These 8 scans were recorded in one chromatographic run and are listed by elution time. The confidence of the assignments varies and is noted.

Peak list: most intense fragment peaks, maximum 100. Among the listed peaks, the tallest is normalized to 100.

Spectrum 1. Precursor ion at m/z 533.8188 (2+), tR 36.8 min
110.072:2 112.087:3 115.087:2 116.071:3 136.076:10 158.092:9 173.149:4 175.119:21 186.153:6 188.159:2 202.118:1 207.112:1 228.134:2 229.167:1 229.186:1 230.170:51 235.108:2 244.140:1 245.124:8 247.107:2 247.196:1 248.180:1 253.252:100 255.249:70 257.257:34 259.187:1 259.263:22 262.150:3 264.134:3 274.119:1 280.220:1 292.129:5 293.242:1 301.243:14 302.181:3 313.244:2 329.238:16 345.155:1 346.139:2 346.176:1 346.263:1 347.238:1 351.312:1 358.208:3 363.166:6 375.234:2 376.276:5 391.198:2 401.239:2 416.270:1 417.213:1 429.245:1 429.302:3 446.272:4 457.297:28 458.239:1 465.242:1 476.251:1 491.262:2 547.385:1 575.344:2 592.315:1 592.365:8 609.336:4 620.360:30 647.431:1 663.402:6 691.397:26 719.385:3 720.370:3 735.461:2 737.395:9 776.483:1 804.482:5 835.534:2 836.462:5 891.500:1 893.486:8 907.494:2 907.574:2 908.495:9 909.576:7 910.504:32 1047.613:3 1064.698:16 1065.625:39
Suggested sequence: [+229.1629]-VQYALSR as its M+1 isotope
Certainty: high
Fragment matches: 175.12 is y1, 262.15 is y2, 375.23 is y3, 446.27 is y4, 609.34 is y5, 737.40 is y6, 329.24 is b1, 457.30 is b2, 620.36 is b3, 691.40 is b4, 804.48 is b5, 158.09 is y1-17, 244.14 is y2-18, 245.12 is y2-17, 358.21 is y3-17, 429.25 is y4-17, 719.39 is y6-18, 720.37 is y6-17, 301.24 is a1, 429.30 is a2, 592.37 is a3, 663.40 is a4, 776.48 is a5, 1065.63 is precursor, 363.17 is internal QYA, 476.25 is internal QYAL, 112.09 is imm. R-17, 136.08 is imm. Y, 230.17 is intact tag

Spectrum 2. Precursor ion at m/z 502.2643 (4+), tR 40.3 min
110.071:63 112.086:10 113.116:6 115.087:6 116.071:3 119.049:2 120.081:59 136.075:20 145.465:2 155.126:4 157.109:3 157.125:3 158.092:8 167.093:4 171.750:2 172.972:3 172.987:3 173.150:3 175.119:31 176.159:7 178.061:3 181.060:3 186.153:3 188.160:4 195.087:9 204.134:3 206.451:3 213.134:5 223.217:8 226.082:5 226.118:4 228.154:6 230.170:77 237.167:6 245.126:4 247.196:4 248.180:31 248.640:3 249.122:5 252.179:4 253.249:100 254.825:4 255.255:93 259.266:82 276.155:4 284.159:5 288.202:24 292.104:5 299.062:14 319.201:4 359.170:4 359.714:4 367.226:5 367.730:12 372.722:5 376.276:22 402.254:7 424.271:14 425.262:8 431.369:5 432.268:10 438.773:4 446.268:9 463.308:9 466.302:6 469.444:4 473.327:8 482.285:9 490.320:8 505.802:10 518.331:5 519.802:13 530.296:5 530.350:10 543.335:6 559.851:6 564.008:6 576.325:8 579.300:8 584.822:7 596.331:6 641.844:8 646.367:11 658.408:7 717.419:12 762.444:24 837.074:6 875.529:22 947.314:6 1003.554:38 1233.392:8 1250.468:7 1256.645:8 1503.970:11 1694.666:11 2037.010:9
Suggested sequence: [+229.1629]-RFQTLYENENGHIR
Certainty: high
Fragment matches: 175.12 is y1, 288.20 is y2, 425.26 is y3, 213.13 is y3^2, 482.29 is y4, 596.33 is y5, 762.44 is b4, 875.53 is b5, 519.80 is b6^2, 157.11 is y1-18, 158.09 is y1-17, 579.30 is y5-17, 372.72 is b4-18^2, 110.07 is imm. H, 112.09 is imm. R-17, 120.08 is imm. F, 136.08 is imm. Y, 230.17 is intact tag

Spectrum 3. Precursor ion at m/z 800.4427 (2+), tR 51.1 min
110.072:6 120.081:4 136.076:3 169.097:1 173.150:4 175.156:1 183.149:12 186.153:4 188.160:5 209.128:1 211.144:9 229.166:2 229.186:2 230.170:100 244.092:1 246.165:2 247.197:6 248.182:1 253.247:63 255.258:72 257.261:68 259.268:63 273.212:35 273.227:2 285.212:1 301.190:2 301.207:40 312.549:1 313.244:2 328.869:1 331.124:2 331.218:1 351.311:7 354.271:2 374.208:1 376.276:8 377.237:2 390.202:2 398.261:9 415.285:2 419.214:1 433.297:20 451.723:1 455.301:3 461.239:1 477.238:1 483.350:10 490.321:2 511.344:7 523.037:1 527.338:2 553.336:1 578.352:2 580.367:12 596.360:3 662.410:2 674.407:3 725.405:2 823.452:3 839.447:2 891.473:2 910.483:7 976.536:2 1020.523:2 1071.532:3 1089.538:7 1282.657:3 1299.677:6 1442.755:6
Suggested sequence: no confident match

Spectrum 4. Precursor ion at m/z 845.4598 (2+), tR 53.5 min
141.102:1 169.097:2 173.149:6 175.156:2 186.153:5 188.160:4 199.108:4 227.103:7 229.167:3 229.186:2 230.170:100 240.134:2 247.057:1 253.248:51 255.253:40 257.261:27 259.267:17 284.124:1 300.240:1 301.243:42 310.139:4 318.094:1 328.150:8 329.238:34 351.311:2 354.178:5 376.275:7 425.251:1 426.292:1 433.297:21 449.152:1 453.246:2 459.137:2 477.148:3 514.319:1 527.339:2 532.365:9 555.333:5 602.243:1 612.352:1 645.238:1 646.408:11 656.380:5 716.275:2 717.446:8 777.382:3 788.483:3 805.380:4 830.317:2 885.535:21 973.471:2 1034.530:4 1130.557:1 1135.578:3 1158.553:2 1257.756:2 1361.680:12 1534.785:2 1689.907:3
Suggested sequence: [+229.1629]-VPETC[+45.9877]PAANVGK[+229.1629]
Certainty: fairly high
Fragment matches: 376.28 is y1, 433.30 is y2, 532.37 is y3, 646.41 is y4, 717.45 is y5, 788.48 is y6, 885.54 is y7, 1034.53 is y8, 1135.58 is y9, 1361.68 is y11, 329.24 is b1, 426.29 is b2, 555.33 is b3, 656.38 is b4, 805.38 is b5, 973.47 is b7, 1158.55 is b9, 301.24 is a1, 527.34 is a3, 777.38 is a5, 1130.56 is a9, 1689.91 is precursor, 240.13 is internal PAA, 310.14 is internal PET-18, 318.09 is internal C[+45.9877]PA, 328.15 is internal PET, 354.18 is internal PAAN, 453.25 is internal PAANV, 477.15 is internal PETC[+45.9877], 645.24 is internal PETC[+45.9877]PA, 230.17 is intact tag

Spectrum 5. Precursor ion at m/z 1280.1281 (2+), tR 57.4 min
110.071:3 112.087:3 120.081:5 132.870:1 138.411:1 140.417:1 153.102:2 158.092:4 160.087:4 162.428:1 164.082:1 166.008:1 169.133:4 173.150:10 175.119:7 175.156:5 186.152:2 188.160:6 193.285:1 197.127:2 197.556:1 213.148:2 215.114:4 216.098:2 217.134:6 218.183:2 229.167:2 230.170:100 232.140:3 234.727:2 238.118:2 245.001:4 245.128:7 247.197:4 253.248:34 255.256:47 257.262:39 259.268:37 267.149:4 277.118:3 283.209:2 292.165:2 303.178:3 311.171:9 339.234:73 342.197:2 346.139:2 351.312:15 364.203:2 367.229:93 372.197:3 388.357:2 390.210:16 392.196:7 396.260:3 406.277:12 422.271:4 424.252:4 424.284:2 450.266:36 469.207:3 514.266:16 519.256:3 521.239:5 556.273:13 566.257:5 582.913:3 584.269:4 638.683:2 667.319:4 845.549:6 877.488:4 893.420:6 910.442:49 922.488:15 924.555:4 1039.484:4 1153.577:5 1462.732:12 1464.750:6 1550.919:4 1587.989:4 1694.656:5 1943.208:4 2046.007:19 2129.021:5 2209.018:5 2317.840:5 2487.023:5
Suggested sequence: [+229.1629]-HM[+15.9949]PPSSGSAPVNLEPFFESAGR
Certainty: fairly high
Fragment matches: 175.12 is y1, 232.14 is y2, 303.18 is y3, 390.21 is y4, 519.26 is y5, 910.44 is y8, 1039.48 is y9, 1462.73 is y13, 2046.01 is y20, 367.23 is b1, 514.27 is b2, 158.09 is y1-17, 215.11 is y2-17, 372.20 is y4-18, 893.42 is y8-17, 2129.02 is y21-64, 450.27 is b2-64, 339.23 is a1, 216.10 is internal GSA, 311.17 is internal PVN, 392.20 is internal PFF, 521.24 is internal EPFF, 110.07 is imm. H, 112.09 is imm. R-17, 120.08 is imm. F, 230.17 is intact tag

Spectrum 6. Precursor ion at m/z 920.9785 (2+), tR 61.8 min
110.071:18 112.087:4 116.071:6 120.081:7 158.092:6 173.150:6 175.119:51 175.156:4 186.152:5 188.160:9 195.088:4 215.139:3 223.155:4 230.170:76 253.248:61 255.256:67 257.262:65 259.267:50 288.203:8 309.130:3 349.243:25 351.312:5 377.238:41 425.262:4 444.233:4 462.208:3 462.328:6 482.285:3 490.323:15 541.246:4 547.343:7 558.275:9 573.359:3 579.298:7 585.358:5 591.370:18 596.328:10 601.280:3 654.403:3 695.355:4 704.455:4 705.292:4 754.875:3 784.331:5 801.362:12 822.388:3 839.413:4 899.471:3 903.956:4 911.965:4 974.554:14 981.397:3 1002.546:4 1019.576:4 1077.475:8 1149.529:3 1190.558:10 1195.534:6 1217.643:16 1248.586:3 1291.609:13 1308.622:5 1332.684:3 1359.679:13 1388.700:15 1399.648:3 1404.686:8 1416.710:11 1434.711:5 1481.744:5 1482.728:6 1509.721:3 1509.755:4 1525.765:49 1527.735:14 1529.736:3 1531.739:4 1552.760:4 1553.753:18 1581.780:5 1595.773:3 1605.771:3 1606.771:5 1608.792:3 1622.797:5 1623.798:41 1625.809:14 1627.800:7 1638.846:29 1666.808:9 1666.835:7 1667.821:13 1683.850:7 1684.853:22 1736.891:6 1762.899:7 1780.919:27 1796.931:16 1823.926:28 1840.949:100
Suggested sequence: [+229.1629]-FLTLFENENGHIR with a sodium ion in place of a proton (+21.982 Da) (unlocalised)
Certainty: fairly high
Fragment matches: 175.12 is y1, 288.20 is y2, 425.26 is y3, 482.29 is y4, 596.33 is y5, 839.41 is y7, 377.24 is b1, 490.32 is b2, 591.37 is b3, 704.46 is b4, 1002.55 is b6, 1359.68 is b9, 1416.71 is b10, 1553.75 is b11, 1666.84 is b12, 158.09 is y1-17, 579.30 is y5-17, 822.39 is y7-17, 573.36 is b3-18, 349.24 is a1, 462.33 is a2, 974.55 is a6, 1388.70 is a10, 1525.77 is a11, 1638.85 is a12, 911.97 is precursor-18^2, 1840.95 is precursor, 309.13 is internal NGH, 110.07 is imm. H, 112.09 is imm. R-17, 120.08 is imm. F, 230.17 is intact tag

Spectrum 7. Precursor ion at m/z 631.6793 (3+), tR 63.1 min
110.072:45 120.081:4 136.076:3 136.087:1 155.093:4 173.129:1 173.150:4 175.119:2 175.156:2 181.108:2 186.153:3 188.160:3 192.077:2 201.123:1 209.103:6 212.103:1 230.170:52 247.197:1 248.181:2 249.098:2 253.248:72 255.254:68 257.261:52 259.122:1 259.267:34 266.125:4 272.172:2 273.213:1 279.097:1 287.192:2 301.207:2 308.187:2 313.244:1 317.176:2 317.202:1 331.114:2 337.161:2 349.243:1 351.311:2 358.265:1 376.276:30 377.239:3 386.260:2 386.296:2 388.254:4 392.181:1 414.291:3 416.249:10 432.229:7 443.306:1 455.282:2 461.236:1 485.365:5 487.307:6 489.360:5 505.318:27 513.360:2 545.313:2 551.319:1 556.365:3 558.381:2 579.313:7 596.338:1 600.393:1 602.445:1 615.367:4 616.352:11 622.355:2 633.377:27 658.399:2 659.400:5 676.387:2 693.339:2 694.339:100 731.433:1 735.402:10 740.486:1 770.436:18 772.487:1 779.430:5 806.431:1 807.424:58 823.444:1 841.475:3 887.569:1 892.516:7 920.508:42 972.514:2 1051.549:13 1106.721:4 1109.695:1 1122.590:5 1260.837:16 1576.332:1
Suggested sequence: [+229.1629]-WYDLLMAHQEK[+229.1629] as its M+1 isotope
Certainty: high
Fragment matches: 376.28 is y1, 505.32 is y2, 633.38 is y3, 770.44 is y4, 841.48 is y5, 972.51 is y6, 416.25 is b1, 579.31 is b2, 694.34 is b3, 807.42 is b4, 920.51 is b5, 1051.55 is b6, 1122.59 is b7, 358.27 is y1-18, 487.31 is y2-18, 615.37 is y3-18, 616.35 is y3-17, 308.19 is y3-18^2, 388.25 is a1, 551.32 is a2, 779.43 is a4, 892.52 is a5, 181.11 is internal AH-28, 209.10 is internal AH, 266.13 is internal HQ, 279.10 is internal YD, 337.16 is internal AHQ, 392.18 is internal YDL, 110.07 is imm. H, 136.08 is imm. Y, 230.17 is intact tag

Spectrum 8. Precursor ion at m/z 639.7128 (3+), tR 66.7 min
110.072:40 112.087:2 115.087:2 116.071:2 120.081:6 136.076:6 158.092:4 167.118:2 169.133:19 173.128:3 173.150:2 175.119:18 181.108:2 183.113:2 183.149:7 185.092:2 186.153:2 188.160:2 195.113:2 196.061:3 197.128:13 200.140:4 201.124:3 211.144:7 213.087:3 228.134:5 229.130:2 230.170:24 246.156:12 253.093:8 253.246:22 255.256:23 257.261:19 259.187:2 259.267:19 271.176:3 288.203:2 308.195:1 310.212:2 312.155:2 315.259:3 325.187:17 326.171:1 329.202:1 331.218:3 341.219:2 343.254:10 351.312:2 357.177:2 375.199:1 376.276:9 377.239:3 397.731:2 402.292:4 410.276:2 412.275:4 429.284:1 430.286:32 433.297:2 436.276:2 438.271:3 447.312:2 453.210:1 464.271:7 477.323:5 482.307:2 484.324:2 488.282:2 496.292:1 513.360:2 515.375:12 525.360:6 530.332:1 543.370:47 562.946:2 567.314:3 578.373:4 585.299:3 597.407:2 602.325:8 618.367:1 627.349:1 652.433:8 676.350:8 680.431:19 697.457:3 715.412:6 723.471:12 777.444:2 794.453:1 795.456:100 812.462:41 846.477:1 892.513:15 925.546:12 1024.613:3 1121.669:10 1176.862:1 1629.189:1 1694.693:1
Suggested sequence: [+229.1629]-LSLHDPVLPLNIEAR as its M+1 isotope
Certainty: high
Fragment matches: 175.12 is y1, 246.16 is y2, 375.20 is y3, 488.28 is y4, 602.33 is y5, 715.41 is y6, 812.46 is y7, 925.55 is y8, 1024.61 is y9, 1121.67 is y10, 343.25 is b1, 430.29 is b2, 543.37 is b3, 680.43 is b4, 795.46 is b5, 892.51 is b6, 496.29 is b7^2, 158.09 is y1-17, 229.13 is y2-17, 585.30 is y5-17, 794.45 is y7-18, 397.73 is y7-18^2, 412.28 is b2-18, 525.36 is b3-18, 777.44 is b5-18, 315.26 is a1, 402.29 is a2, 515.38 is a3, 652.43 is a4, 169.13 is internal PV-28, 173.13 is internal SL-28, 183.11 is internal SL-18, 183.15 is internal LP-28, 185.09 is internal DP-28, 197.13 is internal PV, 200.14 is internal LN-28, 201.12 is internal SL, 211.14 is internal LP, 213.09 is internal DP, 228.13 is internal LN, 253.09 is internal HD, 310.21 is internal PVL, 312.16 is internal DPV, 325.19 is internal PLN, 341.22 is internal LNI, 357.18 is internal NIE, 438.27 is internal LPLN, 453.21 is internal SLHD, 567.31 is internal PLNIE, 110.07 is imm. H, 112.09 is imm. R-17, 230.17 is intact tag

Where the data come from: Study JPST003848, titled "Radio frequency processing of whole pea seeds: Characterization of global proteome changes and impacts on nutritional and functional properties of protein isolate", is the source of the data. This sample is of Lathyrus oleraceus subsp. oleraceus origin. Sample details: material: seed protein isolate. Proteins were digested with trypsin. Instrument: Q Exactive.